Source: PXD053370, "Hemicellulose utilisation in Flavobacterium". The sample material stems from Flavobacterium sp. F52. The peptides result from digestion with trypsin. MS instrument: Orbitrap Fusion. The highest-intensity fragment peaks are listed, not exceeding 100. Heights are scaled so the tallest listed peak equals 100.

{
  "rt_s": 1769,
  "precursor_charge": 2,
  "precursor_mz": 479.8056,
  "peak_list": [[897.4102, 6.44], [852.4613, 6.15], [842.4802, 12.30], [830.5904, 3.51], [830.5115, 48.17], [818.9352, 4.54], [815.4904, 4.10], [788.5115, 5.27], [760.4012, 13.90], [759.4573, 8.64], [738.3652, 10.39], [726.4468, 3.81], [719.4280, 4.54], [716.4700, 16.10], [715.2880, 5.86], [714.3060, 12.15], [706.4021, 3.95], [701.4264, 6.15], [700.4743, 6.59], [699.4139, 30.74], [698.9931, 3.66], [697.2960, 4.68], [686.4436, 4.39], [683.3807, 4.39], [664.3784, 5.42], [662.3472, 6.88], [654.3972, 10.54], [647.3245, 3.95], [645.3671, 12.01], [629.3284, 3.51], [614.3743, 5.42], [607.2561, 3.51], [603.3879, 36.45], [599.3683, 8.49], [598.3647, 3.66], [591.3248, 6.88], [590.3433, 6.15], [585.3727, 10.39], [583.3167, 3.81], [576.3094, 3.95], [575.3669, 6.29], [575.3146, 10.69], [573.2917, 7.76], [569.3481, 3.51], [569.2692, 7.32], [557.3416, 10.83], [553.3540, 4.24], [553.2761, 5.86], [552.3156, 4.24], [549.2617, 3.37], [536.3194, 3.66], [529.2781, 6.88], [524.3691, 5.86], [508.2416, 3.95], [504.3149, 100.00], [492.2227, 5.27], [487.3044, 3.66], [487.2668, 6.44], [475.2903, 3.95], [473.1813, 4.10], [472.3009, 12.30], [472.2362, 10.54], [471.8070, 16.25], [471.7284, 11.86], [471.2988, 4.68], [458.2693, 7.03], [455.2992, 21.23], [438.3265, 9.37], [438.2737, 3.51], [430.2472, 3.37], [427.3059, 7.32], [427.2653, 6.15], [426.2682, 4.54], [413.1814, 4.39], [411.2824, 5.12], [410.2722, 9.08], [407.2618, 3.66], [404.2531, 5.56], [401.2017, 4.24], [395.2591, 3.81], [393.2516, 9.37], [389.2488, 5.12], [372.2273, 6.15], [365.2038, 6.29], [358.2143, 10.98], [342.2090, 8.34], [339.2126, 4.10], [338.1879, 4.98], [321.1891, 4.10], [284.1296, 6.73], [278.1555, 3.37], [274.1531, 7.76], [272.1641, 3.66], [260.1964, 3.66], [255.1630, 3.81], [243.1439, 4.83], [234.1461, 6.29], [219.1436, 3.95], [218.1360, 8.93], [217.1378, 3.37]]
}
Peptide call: KNIVPFLK
ID confidence: firm
PTMs: none; Formula: C47H79N11O10; Intensity explained: 34%; Cleavages seen: 6 of 7; Residues whose order the peaks leave open: L7-K8
Ion assignments:
  219.1436 b4-18^2
  243.1439 b2
  260.1964 y2
  358.2143 int. PFL
  407.2618 y3
  438.2737 b4-17
  455.2992 b4
  471.2988 precursor-17^2
  504.3149 y4
  603.3879 y5
  699.4139 b6
  716.4700 y6
  830.5115 y7